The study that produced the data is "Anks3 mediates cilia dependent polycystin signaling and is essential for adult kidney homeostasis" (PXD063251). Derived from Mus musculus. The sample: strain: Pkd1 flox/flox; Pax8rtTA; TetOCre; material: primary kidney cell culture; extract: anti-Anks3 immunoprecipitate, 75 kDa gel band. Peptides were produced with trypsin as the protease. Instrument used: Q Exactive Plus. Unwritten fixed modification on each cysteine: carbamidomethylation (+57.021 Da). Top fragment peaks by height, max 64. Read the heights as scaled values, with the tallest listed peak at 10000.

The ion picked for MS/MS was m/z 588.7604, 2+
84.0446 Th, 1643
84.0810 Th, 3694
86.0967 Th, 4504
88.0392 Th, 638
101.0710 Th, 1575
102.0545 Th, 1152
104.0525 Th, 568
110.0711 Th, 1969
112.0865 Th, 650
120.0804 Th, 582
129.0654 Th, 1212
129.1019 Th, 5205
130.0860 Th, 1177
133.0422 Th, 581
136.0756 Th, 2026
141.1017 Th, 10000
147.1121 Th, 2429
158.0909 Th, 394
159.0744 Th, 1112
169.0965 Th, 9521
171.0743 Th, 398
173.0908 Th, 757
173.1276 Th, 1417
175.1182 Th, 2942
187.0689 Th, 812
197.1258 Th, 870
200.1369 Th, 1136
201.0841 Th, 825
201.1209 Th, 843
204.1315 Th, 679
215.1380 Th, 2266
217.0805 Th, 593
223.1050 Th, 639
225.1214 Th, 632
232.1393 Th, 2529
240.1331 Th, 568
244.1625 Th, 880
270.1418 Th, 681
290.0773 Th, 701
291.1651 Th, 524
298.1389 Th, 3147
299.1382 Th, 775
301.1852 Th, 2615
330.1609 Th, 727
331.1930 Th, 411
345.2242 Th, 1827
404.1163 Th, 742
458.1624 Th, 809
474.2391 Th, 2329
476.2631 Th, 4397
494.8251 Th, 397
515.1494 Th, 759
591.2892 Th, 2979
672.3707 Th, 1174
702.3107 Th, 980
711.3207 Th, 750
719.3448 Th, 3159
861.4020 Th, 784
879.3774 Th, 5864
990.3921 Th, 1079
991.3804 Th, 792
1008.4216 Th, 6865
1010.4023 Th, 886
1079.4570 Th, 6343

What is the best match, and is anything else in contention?
1. PAECQDMLGR [99%]

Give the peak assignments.
mz,ion
84.0446,Imm-E-H2O
86.0967,Imm-L/I
88.0392,Imm-D
101.0710,Imm-Q
102.0545,Imm-E
104.0525,Imm-M
112.0865,Imm-R-NH3
133.0422,Imm-C(cam)
141.1017,a2
158.0909,y1-NH3
169.0965,b2
173.0908,int(AE-CO)
175.1182,y1
201.0841,int(AE)
232.1393,y2
270.1418,a3
290.0773,int(EC)
298.1389,b3
345.2242,y3
476.2631,y4
591.2892,y5
719.3448,y6
879.3774,y7
1008.4216,y8
1079.4570,y9

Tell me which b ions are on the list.
b2 and b3.

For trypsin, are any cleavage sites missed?
None.

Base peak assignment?
The ion observed at m/z 141.1017 is a2. It represents the first 2 residues (PA), charge 1+, minus CO.

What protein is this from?
AP-4 complex subunit beta-1 (Ap4b1, Q9WV76), residues 488 to 497; it is shared, with other genes numbering 2.